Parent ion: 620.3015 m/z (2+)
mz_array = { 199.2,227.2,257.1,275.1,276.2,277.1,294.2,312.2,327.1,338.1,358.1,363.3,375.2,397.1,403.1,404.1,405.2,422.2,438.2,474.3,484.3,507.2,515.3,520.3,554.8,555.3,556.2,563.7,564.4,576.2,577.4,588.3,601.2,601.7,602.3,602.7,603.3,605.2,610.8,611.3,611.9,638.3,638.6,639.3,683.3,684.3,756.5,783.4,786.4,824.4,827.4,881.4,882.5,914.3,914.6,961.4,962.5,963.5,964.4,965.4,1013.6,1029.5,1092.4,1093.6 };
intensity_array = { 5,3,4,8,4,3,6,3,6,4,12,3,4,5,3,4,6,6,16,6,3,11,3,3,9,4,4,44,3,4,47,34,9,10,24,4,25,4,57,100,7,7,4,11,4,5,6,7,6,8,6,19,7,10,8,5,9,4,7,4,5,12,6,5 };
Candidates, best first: {"LPDGAM(+15.99)TTVYR": "near certain, 98%"}
Modifications: oxidation on M6
Calculated monoisotopic mass: 1238.5965 Da
Bond coverage: 6 of 10
Fragment ions: 338.1 (y2); 639.3 (y5); 786.4 (y6); 914.3 (y8); 1029.5 (y9); 563.7 (y10^2); 601.2 (b6); 520.3 (y4-18); 554.8 (y10-18^2); 684.3 (b7-18); 611.3 (prec-18^2)

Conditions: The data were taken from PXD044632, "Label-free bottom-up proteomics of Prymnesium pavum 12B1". Sample source (organism): Prymnesium parvum. Conditions of this sample: strain: 12B1; material: lyophilized cell pellet; extract: tryptic peptides (urea/SDS lysate). Enzyme: trypsin. Instrument: Orbitrap Fusion; fragmentation: CID. Fragment tolerance: 0.5 m/z.